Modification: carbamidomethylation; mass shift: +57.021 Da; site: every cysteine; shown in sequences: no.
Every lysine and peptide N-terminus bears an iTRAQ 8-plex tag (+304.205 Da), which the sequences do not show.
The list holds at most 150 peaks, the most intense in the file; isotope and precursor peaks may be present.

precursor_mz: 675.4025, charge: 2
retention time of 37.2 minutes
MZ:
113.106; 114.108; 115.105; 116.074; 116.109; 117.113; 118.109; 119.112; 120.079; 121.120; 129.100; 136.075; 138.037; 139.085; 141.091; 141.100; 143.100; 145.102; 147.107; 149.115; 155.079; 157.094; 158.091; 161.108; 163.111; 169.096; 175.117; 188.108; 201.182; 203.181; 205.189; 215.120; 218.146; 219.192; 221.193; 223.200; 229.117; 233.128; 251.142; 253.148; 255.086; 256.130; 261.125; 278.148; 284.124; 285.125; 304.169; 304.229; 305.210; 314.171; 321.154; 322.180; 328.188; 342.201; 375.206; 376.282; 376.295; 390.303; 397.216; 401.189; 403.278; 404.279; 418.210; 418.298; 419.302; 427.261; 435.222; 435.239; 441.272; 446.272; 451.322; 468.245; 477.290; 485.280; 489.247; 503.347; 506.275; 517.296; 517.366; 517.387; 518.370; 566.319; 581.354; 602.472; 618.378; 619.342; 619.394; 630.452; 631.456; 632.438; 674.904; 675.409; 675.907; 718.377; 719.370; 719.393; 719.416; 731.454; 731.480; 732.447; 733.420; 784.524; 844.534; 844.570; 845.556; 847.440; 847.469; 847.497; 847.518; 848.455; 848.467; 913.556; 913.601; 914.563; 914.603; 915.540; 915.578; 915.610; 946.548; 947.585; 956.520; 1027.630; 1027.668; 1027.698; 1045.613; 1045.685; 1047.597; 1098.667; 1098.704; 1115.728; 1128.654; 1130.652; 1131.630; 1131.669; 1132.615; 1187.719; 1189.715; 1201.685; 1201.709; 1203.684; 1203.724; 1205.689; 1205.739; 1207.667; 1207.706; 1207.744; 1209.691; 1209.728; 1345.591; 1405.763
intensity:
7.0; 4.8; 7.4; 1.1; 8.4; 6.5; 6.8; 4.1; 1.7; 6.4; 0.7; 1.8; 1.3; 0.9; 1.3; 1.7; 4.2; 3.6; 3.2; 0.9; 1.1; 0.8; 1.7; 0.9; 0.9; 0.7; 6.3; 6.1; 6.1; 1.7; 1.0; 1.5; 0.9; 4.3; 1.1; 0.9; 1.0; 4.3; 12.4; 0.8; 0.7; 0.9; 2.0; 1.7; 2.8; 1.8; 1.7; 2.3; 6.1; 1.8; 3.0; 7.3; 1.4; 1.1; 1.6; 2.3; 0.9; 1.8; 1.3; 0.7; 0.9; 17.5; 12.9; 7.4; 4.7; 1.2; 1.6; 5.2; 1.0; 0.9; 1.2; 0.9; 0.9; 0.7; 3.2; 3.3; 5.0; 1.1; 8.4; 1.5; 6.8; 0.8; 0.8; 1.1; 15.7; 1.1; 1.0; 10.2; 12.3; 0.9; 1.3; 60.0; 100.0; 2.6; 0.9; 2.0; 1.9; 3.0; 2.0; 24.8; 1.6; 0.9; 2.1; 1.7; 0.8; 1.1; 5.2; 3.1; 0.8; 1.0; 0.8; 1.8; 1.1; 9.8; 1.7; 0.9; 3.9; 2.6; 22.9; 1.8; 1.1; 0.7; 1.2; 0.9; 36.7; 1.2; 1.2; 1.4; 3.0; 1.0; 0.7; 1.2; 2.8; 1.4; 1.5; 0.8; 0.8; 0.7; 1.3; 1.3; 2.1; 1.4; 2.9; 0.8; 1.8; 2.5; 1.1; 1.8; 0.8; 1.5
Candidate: VVDLLAPYR [possible, 60%]; VVDILAPYR [unlikely, 35%]
Measured neutral mass: 1348.790 Da
Peak identities (best match): reporter ion at 113.106, reporter ion at 114.108, reporter ion at 115.105, reporter ion at 116.109, reporter ion at 117.113, reporter ion at 118.109, reporter ion at 119.112, reporter ion at 121.120, imm. Y at 136.075, y1-NH3 at 158.091, y1 at 175.117, tag ion at 305.210, y2-NH3 at 321.154, int. VDL at 328.188, int. DLL at 342.201, a1 at 376.282, b1 at 404.279, y3-NH3 at 418.210, y3 at 435.239, int. VDLL at 441.272, y4-NH3 at 489.247, b2 at 503.347, y4 at 506.275, b3 at 618.378, parent²⁺ at 675.409, b4 at 731.454, y6 at 732.447, b5 at 844.534, y7 at 847.469, b6 at 915.578, y8 at 946.548

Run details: This one is from Arachis hypogaea. Recorded for this sample: run type: fraction series; material: shell; extract: high-pH reversed-phase peptide fraction; itraq channels: mixed treatment conditions. Protease: trypsin. Data were collected on TripleTOF 5600.